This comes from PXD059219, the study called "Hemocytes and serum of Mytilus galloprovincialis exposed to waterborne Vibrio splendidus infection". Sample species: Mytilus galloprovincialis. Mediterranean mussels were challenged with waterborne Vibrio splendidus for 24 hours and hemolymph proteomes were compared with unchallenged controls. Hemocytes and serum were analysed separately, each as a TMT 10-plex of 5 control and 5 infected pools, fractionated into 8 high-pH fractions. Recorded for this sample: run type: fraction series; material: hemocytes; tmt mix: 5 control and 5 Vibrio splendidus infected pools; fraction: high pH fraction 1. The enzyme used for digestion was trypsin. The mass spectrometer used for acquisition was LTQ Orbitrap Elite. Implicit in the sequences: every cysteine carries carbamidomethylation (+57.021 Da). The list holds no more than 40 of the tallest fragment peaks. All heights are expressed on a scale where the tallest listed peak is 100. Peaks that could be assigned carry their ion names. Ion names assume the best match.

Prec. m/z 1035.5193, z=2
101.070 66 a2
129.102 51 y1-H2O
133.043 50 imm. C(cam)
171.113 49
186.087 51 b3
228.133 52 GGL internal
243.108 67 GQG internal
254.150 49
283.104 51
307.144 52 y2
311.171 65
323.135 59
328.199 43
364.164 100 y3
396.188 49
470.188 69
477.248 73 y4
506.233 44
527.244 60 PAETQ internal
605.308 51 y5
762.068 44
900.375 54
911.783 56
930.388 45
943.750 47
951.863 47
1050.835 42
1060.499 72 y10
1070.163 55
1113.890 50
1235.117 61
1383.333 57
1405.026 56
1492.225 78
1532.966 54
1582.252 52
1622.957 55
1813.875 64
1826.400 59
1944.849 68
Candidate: GAGQGGLGLAIDGPAETQIGCK (prob. 90%)
Molecular formula: C86H144N26O31S
Monoisotopic mass: 2069.0212 Da
Precursor mass error: +1.4 ppm
Intensity explained: 33%
Protein: Calponin-homology (CH) domain-containing protein (MGAL_10B092334B, A0A8B6CEG0)
Taxon: Mytilus galloprovincialis
Precursor neutral mass: 2069.024 Da
Order not fixed by the main ion series: G1-G3, Q4-D12, G13-T17, C21-K22